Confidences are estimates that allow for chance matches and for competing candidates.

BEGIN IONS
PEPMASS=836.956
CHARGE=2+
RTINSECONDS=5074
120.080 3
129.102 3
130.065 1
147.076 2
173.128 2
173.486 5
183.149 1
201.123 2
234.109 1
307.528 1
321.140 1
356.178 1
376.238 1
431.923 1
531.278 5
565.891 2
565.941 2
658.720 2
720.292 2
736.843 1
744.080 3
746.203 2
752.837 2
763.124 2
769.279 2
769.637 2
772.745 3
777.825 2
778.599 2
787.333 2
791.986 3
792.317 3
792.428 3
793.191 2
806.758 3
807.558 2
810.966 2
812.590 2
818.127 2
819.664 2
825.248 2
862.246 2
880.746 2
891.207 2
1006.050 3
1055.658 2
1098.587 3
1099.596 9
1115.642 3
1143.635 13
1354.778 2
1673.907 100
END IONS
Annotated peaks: [(147.076, "y1 +Q"), (234.109, "y2 +S"), (321.140, "y3 +S"), (531.278, "y5 +PL"), (1098.587, "y11"), (201.123, "b2 +SI"), (173.128, "a2"), (120.080, "F immonium")]
Best hit: SIFNIGSRGPLPLSSQ
Chance of being right: 0.90
Mods: none
Formula: C74H121N21O23
Theoretical neutral mass: 1671.8944 Da
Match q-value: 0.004
From protein: Matrin-3 (MATR3, P43243)
Protein positions: 85-100
Neutral mass: 1671.897 Da

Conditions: Sample: Homo sapiens. Recorded for this sample: run type: fraction series; strain: SK-N-MC expressing HLA-A*02:01; material: cells; health: Ewing sarcoma; treatment: untreated; extract: HLA class I peptides (bb7.2 immunoprecipitation); fraction: 9. Data were acquired on peptides that had not been treated with a protease. MS instrument: Orbitrap Fusion.